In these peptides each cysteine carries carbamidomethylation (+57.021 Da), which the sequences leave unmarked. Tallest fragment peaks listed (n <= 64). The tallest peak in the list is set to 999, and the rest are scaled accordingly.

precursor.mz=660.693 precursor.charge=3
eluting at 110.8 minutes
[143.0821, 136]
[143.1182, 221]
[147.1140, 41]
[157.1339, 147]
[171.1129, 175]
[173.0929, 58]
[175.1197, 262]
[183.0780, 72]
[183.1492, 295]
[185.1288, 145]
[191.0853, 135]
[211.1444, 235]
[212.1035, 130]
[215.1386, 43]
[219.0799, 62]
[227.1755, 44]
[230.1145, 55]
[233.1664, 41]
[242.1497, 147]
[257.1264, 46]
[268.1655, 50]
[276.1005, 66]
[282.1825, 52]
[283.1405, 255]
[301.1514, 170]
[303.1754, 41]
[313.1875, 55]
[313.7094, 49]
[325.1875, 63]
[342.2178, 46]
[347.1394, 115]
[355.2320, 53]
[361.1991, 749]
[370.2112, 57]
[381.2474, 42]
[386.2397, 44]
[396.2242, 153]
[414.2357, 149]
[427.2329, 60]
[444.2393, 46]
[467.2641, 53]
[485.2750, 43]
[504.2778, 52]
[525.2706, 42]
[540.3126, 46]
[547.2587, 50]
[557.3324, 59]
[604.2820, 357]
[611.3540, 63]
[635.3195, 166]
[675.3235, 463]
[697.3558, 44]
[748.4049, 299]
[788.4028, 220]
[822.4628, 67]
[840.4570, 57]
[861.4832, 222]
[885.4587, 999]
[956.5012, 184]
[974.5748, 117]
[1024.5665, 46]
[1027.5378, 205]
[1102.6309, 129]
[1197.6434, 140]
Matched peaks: 175.12 -> y1, 361.20 -> y2, 547.26 -> y4, 604.28 -> y5, 675.32 -> y6, 788.40 -> y7, 885.46 -> y8, 956.50 -> y9, 1027.54 -> y10, 1197.64 -> y12, 748.40 -> y16 2+, 230.11 -> b3, 301.15 -> b4, 414.24 -> b5, 485.28 -> b6, 840.46 -> b11, 1024.57 -> b13, 212.10 -> b3-H2O, 283.14 -> b4-H2O, 396.22 -> b5-H2O, 467.26 -> b6-H2O, 822.46 -> b11-H2O, 386.24 -> a5, 143.08 -> int AA, 143.12 -> int LG-CO, 157.13 -> int AL-CO, 171.11 -> int LG, 173.09 -> int AT, 183.15 -> int PL-CO, 185.13 -> int AL, 211.14 -> int PL, 242.15 -> int LAG, 257.13 -> int AGGA, 282.18 -> int APL, 313.19 -> int ALAG, 355.23 -> int ALGL, 525.27 -> int PLAGAD
Sequence: GATALAGGALGLAAPLAGADWR, 99%
Modifications: none
Chemical formula: C88H142N26O26
From protein: 3-deoxy-D-manno-octulosonic acid transferase (Pden_2571, A1B564)
Neutral mass: 1979.057 Da
Order not fixed by the main ion series: G1-T3, G7-L10, A19-D20

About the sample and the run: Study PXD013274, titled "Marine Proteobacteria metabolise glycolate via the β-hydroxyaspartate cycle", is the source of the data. The sample is from Paracoccus denitrificans PD1222. Sample details: strain: PD1222; material: cells; time: mid-exponential phase; extract: SDS lysate, tryptic peptides (SP3). The sample was digested using trypsin. Mass spectrometer: Q Exactive.